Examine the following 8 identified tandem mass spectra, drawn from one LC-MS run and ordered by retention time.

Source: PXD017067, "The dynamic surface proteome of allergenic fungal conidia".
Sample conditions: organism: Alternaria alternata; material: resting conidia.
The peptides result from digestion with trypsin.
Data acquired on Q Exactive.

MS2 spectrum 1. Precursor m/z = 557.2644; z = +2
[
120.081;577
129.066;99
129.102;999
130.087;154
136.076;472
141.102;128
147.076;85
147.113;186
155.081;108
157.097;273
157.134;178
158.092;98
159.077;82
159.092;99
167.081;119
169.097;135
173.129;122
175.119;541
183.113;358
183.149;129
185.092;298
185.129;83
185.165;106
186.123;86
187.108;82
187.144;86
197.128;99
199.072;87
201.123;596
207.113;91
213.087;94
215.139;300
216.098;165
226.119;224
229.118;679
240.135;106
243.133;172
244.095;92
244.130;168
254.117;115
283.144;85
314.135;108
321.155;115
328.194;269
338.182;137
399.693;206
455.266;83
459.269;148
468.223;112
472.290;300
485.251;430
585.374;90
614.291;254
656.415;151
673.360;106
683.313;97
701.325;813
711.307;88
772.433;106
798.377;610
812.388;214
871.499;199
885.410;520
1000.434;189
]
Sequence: LDSPSEFYR
Assignment confidence: 0.99
Formula: C50H72N12O17
Peak identities:
[
120.081;577 "immonium F"
129.066;99 "unassigned"
129.102;999 "unassigned"
130.087;154 "unassigned"
136.076;472 "immonium Y"
141.102;128 "unassigned"
147.076;85 "unassigned"
147.113;186 "unassigned"
155.081;108 "unassigned"
157.097;273 "internal SP-CO"
157.134;178 "unassigned"
158.092;98 "y1-NH3"
159.077;82 "unassigned"
159.092;99 "unassigned"
167.081;119 "internal SP-H2O"
169.097;135 "unassigned"
173.129;122 "unassigned"
175.119;541 "y1"
183.113;358 "unassigned"
183.149;129 "unassigned"
185.092;298 "internal SP"
185.129;83 "unassigned"
185.165;106 "unassigned"
186.123;86 "unassigned"
187.108;82 "unassigned"
187.144;86 "unassigned"
197.128;99 "unassigned"
199.072;87 "unassigned"
201.123;596 "a2"
207.113;91 "unassigned"
213.087;94 "unassigned"
215.139;300 "unassigned"
216.098;165 "unassigned"
226.119;224 "unassigned"
229.118;679 "b2"
240.135;106 "unassigned"
243.133;172 "unassigned"
244.095;92 "unassigned"
244.130;168 "unassigned"
254.117;115 "unassigned"
283.144;85 "unassigned"
314.135;108 "internal PSE"
321.155;115 "y2-NH3"
328.194;269 "unassigned"
338.182;137 "y2"
399.693;206 "y6++"
455.266;83 "unassigned"
459.269;148 "unassigned"
468.223;112 "y3-NH3"
472.290;300 "unassigned"
485.251;430 "y3"
585.374;90 "unassigned"
614.291;254 "y4"
656.415;151 "unassigned"
673.360;106 "unassigned"
683.313;97 "y5-H2O"
701.325;813 "y5"
711.307;88 "unassigned"
772.433;106 "unassigned"
798.377;610 "y6"
812.388;214 "unassigned"
871.499;199 "unassigned"
885.410;520 "y7"
1000.434;189 "y8"
]

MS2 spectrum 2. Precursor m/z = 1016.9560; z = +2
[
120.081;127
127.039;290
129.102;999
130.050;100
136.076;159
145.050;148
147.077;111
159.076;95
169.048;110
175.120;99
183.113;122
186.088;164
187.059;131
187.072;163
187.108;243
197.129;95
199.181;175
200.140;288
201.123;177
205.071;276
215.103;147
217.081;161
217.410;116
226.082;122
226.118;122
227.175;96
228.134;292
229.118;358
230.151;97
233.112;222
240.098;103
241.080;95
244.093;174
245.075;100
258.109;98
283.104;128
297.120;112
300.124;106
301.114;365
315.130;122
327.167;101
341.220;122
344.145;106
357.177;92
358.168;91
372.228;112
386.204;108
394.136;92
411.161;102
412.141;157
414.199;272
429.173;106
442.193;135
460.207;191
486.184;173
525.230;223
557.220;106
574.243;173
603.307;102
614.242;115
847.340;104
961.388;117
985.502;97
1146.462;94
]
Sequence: DTKDNSGENGQQGENLIDV
Assignment confidence: 0.90
Formula: C80H129N25O37
Peak identities:
[
120.081;127 "unassigned"
127.039;290 "unassigned"
129.102;999 "unassigned"
130.050;100 "unassigned"
136.076;159 "unassigned"
145.050;148 "unassigned"
147.077;111 "unassigned"
159.076;95 "unassigned"
169.048;110 "unassigned"
175.120;99 "unassigned"
183.113;122 "unassigned"
186.088;164 "unassigned"
187.059;131 "unassigned"
187.072;163 "unassigned"
187.108;243 "unassigned"
197.129;95 "unassigned"
199.181;175 "unassigned"
200.140;288 "unassigned"
201.123;177 "unassigned"
205.071;276 "unassigned"
215.103;147 "y2-H2O"
217.081;161 "b2"
217.410;116 "unassigned"
226.082;122 "unassigned"
226.118;122 "unassigned"
227.175;96 "unassigned"
228.134;292 "unassigned"
229.118;358 "unassigned"
230.151;97 "unassigned"
233.112;222 "y2"
240.098;103 "unassigned"
241.080;95 "unassigned"
244.093;174 "unassigned"
245.075;100 "unassigned"
258.109;98 "unassigned"
283.104;128 "unassigned"
297.120;112 "unassigned"
300.124;106 "unassigned"
301.114;365 "unassigned"
315.130;122 "unassigned"
327.167;101 "b3-H2O"
341.220;122 "unassigned"
344.145;106 "unassigned"
357.177;92 "unassigned"
358.168;91 "unassigned"
372.228;112 "unassigned"
386.204;108 "unassigned"
394.136;92 "unassigned"
411.161;102 "unassigned"
412.141;157 "unassigned"
414.199;272 "unassigned"
429.173;106 "unassigned"
442.193;135 "b4-H2O"
460.207;191 "b4"
486.184;173 "unassigned"
525.230;223 "unassigned"
557.220;106 "b5-NH3"
574.243;173 "b5"
603.307;102 "unassigned"
614.242;115 "unassigned"
847.340;104 "b8"
961.388;117 "b9"
985.502;97 "unassigned"
1146.462;94 "b11"
]

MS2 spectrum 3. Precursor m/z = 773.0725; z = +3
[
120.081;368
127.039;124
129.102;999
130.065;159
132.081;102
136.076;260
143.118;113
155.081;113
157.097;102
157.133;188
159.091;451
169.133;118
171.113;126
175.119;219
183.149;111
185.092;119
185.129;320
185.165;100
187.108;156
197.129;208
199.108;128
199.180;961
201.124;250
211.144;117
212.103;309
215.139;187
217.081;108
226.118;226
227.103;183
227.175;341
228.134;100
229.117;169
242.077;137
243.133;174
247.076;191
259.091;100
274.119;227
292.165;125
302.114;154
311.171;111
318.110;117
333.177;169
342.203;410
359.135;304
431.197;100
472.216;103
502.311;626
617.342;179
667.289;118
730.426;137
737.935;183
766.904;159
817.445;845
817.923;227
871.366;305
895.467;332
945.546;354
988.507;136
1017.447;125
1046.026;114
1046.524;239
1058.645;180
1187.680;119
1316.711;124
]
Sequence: LLDWGVTSEEELKSIDKQAR
Assignment confidence: 0.99
Formula: C101H165N27O35
Peak identities:
[
120.081;368 "unassigned"
127.039;124 "unassigned"
129.102;999 "unassigned"
130.065;159 "unassigned"
132.081;102 "unassigned"
136.076;260 "unassigned"
143.118;113 "unassigned"
155.081;113 "unassigned"
157.097;102 "unassigned"
157.133;188 "unassigned"
159.091;451 "immonium W"
169.133;118 "unassigned"
171.113;126 "unassigned"
175.119;219 "y1"
183.149;111 "unassigned"
185.092;119 "unassigned"
185.129;320 "unassigned"
185.165;100 "unassigned"
187.108;156 "unassigned"
197.129;208 "unassigned"
199.108;128 "unassigned"
199.180;961 "a2"
201.124;250 "unassigned"
211.144;117 "unassigned"
212.103;309 "unassigned"
215.139;187 "unassigned"
217.081;108 "unassigned"
226.118;226 "unassigned"
227.103;183 "unassigned"
227.175;341 "b2"
228.134;100 "unassigned"
229.117;169 "unassigned"
242.077;137 "unassigned"
243.133;174 "unassigned"
247.076;191 "unassigned"
259.091;100 "unassigned"
274.119;227 "unassigned"
292.165;125 "unassigned"
302.114;154 "unassigned"
311.171;111 "unassigned"
318.110;117 "unassigned"
333.177;169 "unassigned"
342.203;410 "b3"
359.135;304 "internal DWG"
431.197;100 "unassigned"
472.216;103 "unassigned"
502.311;626 "y4"
617.342;179 "y5"
667.289;118 "unassigned"
730.426;137 "y6"
737.935;183 "unassigned"
766.904;159 "y13++"
817.445;845 "y7"
817.923;227 "unassigned"
871.366;305 "unassigned"
895.467;332 "y16++"
945.546;354 "y8"
988.507;136 "y17++"
1017.447;125 "unassigned"
1046.026;114 "y18++"
1046.524;239 "y18++ iso1"
1058.645;180 "y9"
1187.680;119 "y10"
1316.711;124 "y11"
]

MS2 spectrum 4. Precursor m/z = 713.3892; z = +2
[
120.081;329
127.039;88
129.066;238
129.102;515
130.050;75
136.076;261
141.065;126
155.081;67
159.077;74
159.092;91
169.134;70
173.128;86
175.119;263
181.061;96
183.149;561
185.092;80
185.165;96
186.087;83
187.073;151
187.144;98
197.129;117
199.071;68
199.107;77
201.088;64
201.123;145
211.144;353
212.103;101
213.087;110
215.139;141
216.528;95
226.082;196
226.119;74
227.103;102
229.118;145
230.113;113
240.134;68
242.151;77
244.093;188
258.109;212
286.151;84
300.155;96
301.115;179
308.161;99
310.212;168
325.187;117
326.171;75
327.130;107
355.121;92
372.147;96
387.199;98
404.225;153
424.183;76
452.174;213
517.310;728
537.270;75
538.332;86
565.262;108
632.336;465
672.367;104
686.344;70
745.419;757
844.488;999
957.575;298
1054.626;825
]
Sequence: AGENPIVLDITQR
Assignment confidence: 0.99
Formula: C61H104N18O21
Peak identities:
[
120.081;329 "unassigned"
127.039;88 "unassigned"
129.066;238 "b2"
129.102;515 "unassigned"
130.050;75 "unassigned"
136.076;261 "unassigned"
141.065;126 "unassigned"
155.081;67 "unassigned"
159.077;74 "internal GE-CO"
159.092;91 "unassigned"
169.134;70 "unassigned"
173.128;86 "unassigned"
175.119;263 "y1"
181.061;96 "unassigned"
183.149;561 "internal PI-CO"
185.092;80 "unassigned"
185.165;96 "unassigned"
186.087;83 "unassigned"
187.073;151 "internal GE"
187.144;98 "internal IT-CO"
197.129;117 "internal IT-H2O"
199.071;68 "unassigned"
199.107;77 "unassigned"
201.088;64 "unassigned"
201.123;145 "internal LD-CO"
211.144;353 "internal PI"
212.103;101 "internal NP"
213.087;110 "unassigned"
215.139;141 "internal IT"
216.528;95 "unassigned"
226.082;196 "internal EN-H2O"
226.119;74 "unassigned"
227.103;102 "unassigned"
229.118;145 "internal LD"
230.113;113 "a3"
240.134;68 "unassigned"
242.151;77 "unassigned"
244.093;188 "internal EN"
258.109;212 "b3"
286.151;84 "y2-NH3"
300.155;96 "unassigned"
301.115;179 "internal GEN"
308.161;99 "unassigned"
310.212;168 "internal PIV"
325.187;117 "internal NPI"
326.171;75 "unassigned"
327.130;107 "unassigned"
355.121;92 "b4-NH3"
372.147;96 "b4"
387.199;98 "y3-NH3"
404.225;153 "y3"
424.183;76 "unassigned"
452.174;213 "b5-NH3"
517.310;728 "y4"
537.270;75 "unassigned"
538.332;86 "unassigned"
565.262;108 "b6-NH3"
632.336;465 "y5"
672.367;104 "unassigned"
686.344;70 "unassigned"
745.419;757 "y6"
844.488;999 "y7"
957.575;298 "y8"
1054.626;825 "y9"
]

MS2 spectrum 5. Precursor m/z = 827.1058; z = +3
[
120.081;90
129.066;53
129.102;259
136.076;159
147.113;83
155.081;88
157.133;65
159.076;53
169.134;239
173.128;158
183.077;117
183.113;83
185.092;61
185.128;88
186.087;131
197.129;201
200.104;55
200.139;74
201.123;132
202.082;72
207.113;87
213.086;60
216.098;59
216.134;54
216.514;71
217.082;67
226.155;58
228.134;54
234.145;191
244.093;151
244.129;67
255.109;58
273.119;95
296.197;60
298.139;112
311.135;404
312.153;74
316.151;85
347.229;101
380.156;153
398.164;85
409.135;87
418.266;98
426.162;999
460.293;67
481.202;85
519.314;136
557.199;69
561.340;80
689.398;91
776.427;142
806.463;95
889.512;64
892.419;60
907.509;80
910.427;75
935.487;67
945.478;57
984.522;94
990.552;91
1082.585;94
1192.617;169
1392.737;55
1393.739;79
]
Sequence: ISDPVVQYRETVNATSSITALSK
Assignment confidence: 0.90
Formula: C107H179N29O38
Peak identities:
[
120.081;90 "unassigned"
129.066;53 "unassigned"
129.102;259 "y1-H2O"
136.076;159 "immonium Y"
147.113;83 "y1"
155.081;88 "unassigned"
157.133;65 "unassigned"
159.076;53 "unassigned"
169.134;239 "unassigned"
173.128;158 "a2"
183.077;117 "unassigned"
183.113;83 "b2-H2O"
185.092;61 "unassigned"
185.128;88 "unassigned"
186.087;131 "unassigned"
197.129;201 "unassigned"
200.104;55 "unassigned"
200.139;74 "unassigned"
201.123;132 "b2"
202.082;72 "unassigned"
207.113;87 "unassigned"
213.086;60 "unassigned"
216.098;59 "unassigned"
216.134;54 "y2-H2O"
216.514;71 "unassigned"
217.082;67 "unassigned"
226.155;58 "unassigned"
228.134;54 "unassigned"
234.145;191 "y2"
244.093;151 "unassigned"
244.129;67 "unassigned"
255.109;58 "unassigned"
273.119;95 "unassigned"
296.197;60 "internal PVV"
298.139;112 "b3-H2O"
311.135;404 "unassigned"
312.153;74 "internal DPV"
316.151;85 "b3"
347.229;101 "y3"
380.156;153 "unassigned"
398.164;85 "unassigned"
409.135;87 "unassigned"
418.266;98 "y4"
426.162;999 "unassigned"
460.293;67 "unassigned"
481.202;85 "unassigned"
519.314;136 "y5"
557.199;69 "unassigned"
561.340;80 "unassigned"
689.398;91 "unassigned"
776.427;142 "unassigned"
806.463;95 "y8"
889.512;64 "unassigned"
892.419;60 "unassigned"
907.509;80 "y9"
910.427;75 "unassigned"
935.487;67 "unassigned"
945.478;57 "unassigned"
984.522;94 "y18++"
990.552;91 "unassigned"
1082.585;94 "y20++"
1192.617;169 "unassigned"
1392.737;55 "unassigned"
1393.739;79 "unassigned"
]

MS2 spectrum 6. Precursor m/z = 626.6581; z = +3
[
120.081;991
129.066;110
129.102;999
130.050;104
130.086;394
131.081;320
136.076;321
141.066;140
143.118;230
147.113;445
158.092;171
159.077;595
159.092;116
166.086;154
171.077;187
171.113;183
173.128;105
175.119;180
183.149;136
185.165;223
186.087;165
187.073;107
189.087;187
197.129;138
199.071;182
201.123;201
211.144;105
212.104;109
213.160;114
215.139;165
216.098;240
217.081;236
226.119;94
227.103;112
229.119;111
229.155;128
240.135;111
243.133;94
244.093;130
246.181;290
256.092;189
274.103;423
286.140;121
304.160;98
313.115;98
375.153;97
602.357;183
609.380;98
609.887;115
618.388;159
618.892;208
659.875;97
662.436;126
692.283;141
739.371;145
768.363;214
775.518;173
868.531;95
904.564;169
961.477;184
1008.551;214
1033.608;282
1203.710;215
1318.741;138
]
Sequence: TGDTNADGLEEIRFIVK
Assignment confidence: 0.99
Formula: C81H132N22O29
Peak identities:
[
120.081;991 "immonium F"
129.066;110 "unassigned"
129.102;999 "y1-H2O"
130.050;104 "unassigned"
130.086;394 "y1-NH3"
131.081;320 "a2"
136.076;321 "unassigned"
141.066;140 "b2-H2O"
143.118;230 "internal GL-CO"
147.113;445 "y1"
158.092;171 "internal NA-CO"
159.077;595 "b2"
159.092;116 "unassigned"
166.086;154 "unassigned"
171.077;187 "unassigned"
171.113;183 "internal GL"
173.128;105 "unassigned"
175.119;180 "unassigned"
183.149;136 "unassigned"
185.165;223 "internal IV-CO"
186.087;165 "internal NA"
187.073;107 "internal AD"
189.087;187 "internal DT-CO"
197.129;138 "unassigned"
199.071;182 "internal DT-H2O"
201.123;201 "unassigned"
211.144;105 "unassigned"
212.104;109 "unassigned"
213.160;114 "internal IV"
215.139;165 "internal LE-CO"
216.098;240 "internal TN"
217.081;236 "internal DT"
226.119;94 "unassigned"
227.103;112 "unassigned"
229.119;111 "unassigned"
229.155;128 "y2-NH3"
240.135;111 "unassigned"
243.133;94 "internal LE"
244.093;130 "internal ADG"
246.181;290 "y2"
256.092;189 "b3-H2O"
274.103;423 "b3"
286.140;121 "internal DGL"
304.160;98 "unassigned"
313.115;98 "unassigned"
375.153;97 "b4"
602.357;183 "y10++"
609.380;98 "unassigned"
609.887;115 "unassigned"
618.388;159 "unassigned"
618.892;208 "unassigned"
659.875;97 "y11++"
662.436;126 "y5"
692.283;141 "unassigned"
739.371;145 "unassigned"
768.363;214 "unassigned"
775.518;173 "y6"
868.531;95 "unassigned"
904.564;169 "y7"
961.477;184 "unassigned"
1008.551;214 "unassigned"
1033.608;282 "y8"
1203.710;215 "y10"
1318.741;138 "y11"
]

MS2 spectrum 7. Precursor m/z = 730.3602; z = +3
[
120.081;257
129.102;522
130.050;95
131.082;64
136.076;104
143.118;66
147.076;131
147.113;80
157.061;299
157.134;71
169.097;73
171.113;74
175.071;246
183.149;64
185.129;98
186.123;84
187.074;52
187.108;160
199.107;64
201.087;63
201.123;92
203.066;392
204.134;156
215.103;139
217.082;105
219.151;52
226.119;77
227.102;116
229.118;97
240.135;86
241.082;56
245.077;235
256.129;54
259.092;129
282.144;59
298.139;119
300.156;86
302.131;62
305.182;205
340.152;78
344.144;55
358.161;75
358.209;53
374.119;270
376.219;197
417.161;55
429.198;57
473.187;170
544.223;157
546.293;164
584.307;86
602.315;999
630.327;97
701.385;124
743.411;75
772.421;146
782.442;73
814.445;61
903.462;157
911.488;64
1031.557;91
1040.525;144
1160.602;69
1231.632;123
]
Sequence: SDVDEEVAIAEKMAVPEATGK
Assignment confidence: 0.99
Formula: C92H153N23O36S
Peak identities:
[
120.081;257 "unassigned"
129.102;522 "y1-H2O"
130.050;95 "unassigned"
131.082;64 "unassigned"
136.076;104 "unassigned"
143.118;66 "unassigned"
147.076;131 "unassigned"
147.113;80 "y1"
157.061;299 "unassigned"
157.134;71 "unassigned"
169.097;73 "unassigned"
171.113;74 "unassigned"
175.071;246 "a2"
183.149;64 "unassigned"
185.129;98 "unassigned"
186.123;84 "y2-H2O"
187.074;52 "unassigned"
187.108;160 "y2-NH3"
199.107;64 "unassigned"
201.087;63 "unassigned"
201.123;92 "unassigned"
203.066;392 "b2"
204.134;156 "y2"
215.103;139 "unassigned"
217.082;105 "unassigned"
219.151;52 "unassigned"
226.119;77 "unassigned"
227.102;116 "unassigned"
229.118;97 "unassigned"
240.135;86 "unassigned"
241.082;56 "unassigned"
245.077;235 "unassigned"
256.129;54 "unassigned"
259.092;129 "unassigned"
282.144;59 "internal EVA-H2O"
298.139;119 "internal PEA"
300.156;86 "internal EVA"
302.131;62 "b3"
305.182;205 "y3"
340.152;78 "internal EEV-H2O"
344.144;55 "internal VDE"
358.161;75 "internal EEV"
358.209;53 "y4-H2O"
374.119;270 "internal DEE"
376.219;197 "y4"
417.161;55 "b4"
429.198;57 "internal EEVA"
473.187;170 "internal VDEE"
544.223;157 "unassigned"
546.293;164 "unassigned"
584.307;86 "y6-H2O"
602.315;999 "y6"
630.327;97 "unassigned"
701.385;124 "y7"
743.411;75 "unassigned"
772.421;146 "y8"
782.442;73 "unassigned"
814.445;61 "unassigned"
903.462;157 "y9"
911.488;64 "unassigned"
1031.557;91 "y10"
1040.525;144 "unassigned"
1160.602;69 "y11"
1231.632;123 "y12"
]

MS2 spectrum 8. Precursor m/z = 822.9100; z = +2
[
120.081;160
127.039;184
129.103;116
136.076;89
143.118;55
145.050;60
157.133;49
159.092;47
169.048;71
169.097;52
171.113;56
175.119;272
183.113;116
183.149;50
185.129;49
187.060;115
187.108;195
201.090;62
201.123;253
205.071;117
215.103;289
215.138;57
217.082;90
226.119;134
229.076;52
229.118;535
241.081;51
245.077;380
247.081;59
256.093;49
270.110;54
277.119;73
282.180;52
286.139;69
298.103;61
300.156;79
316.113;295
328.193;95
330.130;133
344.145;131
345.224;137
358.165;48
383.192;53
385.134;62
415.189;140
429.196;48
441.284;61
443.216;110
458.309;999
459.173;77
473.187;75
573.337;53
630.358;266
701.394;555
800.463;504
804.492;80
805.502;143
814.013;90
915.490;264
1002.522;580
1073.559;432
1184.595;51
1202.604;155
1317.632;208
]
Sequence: LDVDEASDVAGDLGIR
Assignment confidence: 0.99
Formula: C68H113N19O28
Peak identities:
[
120.081;160 "unassigned"
127.039;184 "unassigned"
129.103;116 "unassigned"
136.076;89 "unassigned"
143.118;55 "internal VA-CO"
145.050;60 "unassigned"
157.133;49 "unassigned"
159.092;47 "unassigned"
169.048;71 "unassigned"
169.097;52 "unassigned"
171.113;56 "internal VA"
175.119;272 "y1"
183.113;116 "unassigned"
183.149;50 "unassigned"
185.129;49 "unassigned"
187.060;115 "unassigned"
187.108;195 "internal DV-CO"
201.090;62 "unassigned"
201.123;253 "a2"
205.071;117 "unassigned"
215.103;289 "internal DV"
215.138;57 "unassigned"
217.082;90 "internal DE-CO"
226.119;134 "unassigned"
229.076;52 "unassigned"
229.118;535 "b2"
241.081;51 "unassigned"
245.077;380 "internal DE"
247.081;59 "unassigned"
256.093;49 "unassigned"
270.110;54 "unassigned"
277.119;73 "unassigned"
282.180;52 "unassigned"
286.139;69 "internal DVA"
298.103;61 "internal DEA-H2O"
300.156;79 "unassigned"
316.113;295 "internal DEA"
328.193;95 "unassigned"
330.130;133 "internal DVD"
344.145;131 "internal VDE"
345.224;137 "y3"
358.165;48 "unassigned"
383.192;53 "unassigned"
385.134;62 "unassigned"
415.189;140 "unassigned"
429.196;48 "unassigned"
441.284;61 "y4-NH3"
443.216;110 "b4"
458.309;999 "y4"
459.173;77 "internal DVDE"
473.187;75 "unassigned"
573.337;53 "y5"
630.358;266 "y6"
701.394;555 "y7"
800.463;504 "y8"
804.492;80 "unassigned"
805.502;143 "unassigned"
814.013;90 "unassigned"
915.490;264 "y9"
1002.522;580 "y10"
1073.559;432 "y11"
1184.595;51 "y12-H2O"
1202.604;155 "y12"
1317.632;208 "y13"
]